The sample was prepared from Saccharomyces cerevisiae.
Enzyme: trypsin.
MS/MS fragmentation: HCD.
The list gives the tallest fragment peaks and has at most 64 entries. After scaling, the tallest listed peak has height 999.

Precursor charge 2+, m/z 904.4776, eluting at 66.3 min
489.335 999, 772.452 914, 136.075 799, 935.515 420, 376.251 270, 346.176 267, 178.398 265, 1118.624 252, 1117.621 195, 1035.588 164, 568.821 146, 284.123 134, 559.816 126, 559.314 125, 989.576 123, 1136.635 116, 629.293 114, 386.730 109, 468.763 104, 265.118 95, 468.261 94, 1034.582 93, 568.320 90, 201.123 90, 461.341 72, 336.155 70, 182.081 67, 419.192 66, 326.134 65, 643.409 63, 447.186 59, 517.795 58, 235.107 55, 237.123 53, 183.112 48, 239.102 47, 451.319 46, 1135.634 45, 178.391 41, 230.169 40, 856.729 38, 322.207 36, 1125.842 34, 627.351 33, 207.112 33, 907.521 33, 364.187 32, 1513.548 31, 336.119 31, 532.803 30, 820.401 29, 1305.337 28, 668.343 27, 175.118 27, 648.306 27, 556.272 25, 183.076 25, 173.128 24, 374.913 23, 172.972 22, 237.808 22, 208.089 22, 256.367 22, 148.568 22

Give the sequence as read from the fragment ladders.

Precursor at m/z 904.4776 and 2+, hence neutral mass 1806.941 Da.

y series, C-terminal end first, starting from the mass of water plus a proton (19.018):
y1 182.081: +163.063 = Y
y2 239.102: +57.021 = G
y3 326.134: +87.032 = S
What is left from the last y ion to MH+: 1481.81 = residues not identified by this step

b ions: N-terminus first, starting mass one proton (1.007):
b1 376.251: +375.244 = A with the terminal +304.21
b2 489.335: +113.084 = L/I
b4 643.409: +154.074 = a gap that fits G + P (order open)
b5 772.452: +129.043 = E
b6 935.515: +163.063 = Y
b7 1034.582: +99.067 = V
b8 1135.634: +101.052 = T

Given the precursor mass, the b ion at 1135.634 and the y ion at 326.134 break bonds that are 347.19 apart: residues not identified by this step

What the steps support is (tmtpro)-AL(154.074 Da)EYVT(347.19 Da)SGY; they leave the rest open. Leu and Ile weigh the same, so both are written L.

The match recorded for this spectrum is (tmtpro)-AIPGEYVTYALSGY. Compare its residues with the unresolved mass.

The gap of 154.074 is PG, calculated 154.074.
The gap of 347.19 is YAL, calculated 347.185.
Whole peptide: calculated 1806.936 Da, measured 1806.941.

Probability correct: 99%
Fragment ions: Imm-Y 136.075, internal-VT-CO 173.128, y1 182.081, internal-VT-H2O 183.112, internal-VT 201.123, internal-YA-CO 207.112, internal-YA 235.107, internal-TY-CO 237.123, y2 239.102, internal-TY 265.118, internal-PGE 284.123, y3 326.134, internal-TYA 336.155, internal-YVT-H2O 346.176, internal-YVT 364.187, b1 376.251, internal-PGEY 447.186, a2 461.341, b2 489.335, b4 643.409, b5 772.452, a6 907.521, b6 935.515, b7 1034.582, b8-H2O 1117.621, b8-H2O isotope 1118.624, b8 1135.634